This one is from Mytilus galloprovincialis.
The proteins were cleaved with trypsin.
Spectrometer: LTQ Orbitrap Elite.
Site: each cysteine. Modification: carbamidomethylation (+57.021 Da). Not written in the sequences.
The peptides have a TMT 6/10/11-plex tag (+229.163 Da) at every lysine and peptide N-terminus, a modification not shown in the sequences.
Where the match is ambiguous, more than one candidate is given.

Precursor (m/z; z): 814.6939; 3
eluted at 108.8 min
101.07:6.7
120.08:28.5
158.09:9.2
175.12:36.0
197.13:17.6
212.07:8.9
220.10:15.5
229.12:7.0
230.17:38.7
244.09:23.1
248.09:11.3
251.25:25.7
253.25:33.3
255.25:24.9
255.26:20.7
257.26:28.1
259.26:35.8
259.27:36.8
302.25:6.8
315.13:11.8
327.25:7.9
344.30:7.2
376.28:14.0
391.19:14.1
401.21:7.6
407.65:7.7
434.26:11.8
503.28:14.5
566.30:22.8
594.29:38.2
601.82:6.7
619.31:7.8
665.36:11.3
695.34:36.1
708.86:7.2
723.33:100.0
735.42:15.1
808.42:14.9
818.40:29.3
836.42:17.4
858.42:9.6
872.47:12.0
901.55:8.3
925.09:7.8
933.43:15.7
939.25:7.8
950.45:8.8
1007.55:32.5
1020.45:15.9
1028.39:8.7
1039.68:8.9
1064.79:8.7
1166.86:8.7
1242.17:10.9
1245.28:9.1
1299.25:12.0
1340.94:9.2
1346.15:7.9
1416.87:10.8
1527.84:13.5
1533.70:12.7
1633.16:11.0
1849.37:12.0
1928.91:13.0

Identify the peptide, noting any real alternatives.
FGCEINNNDESDAQDITDR
Probability correct: 0.99
Close rivals: nothing close

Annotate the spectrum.
101.07 immonium Q
120.08 immonium F
158.09 y1-NH3
175.12 y1
230.17 tag ion
315.13 int(DAQ)
391.19 y3
434.26 b2
566.30 a3
594.29 b3
619.31 y5
695.34 a4
723.33 b4
808.42 a5
818.40 y7
836.42 b5
933.43 y8
950.45 b6
1020.45 y9

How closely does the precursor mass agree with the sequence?
Calculated m/z: 814.6941; error: -0.2 ppm.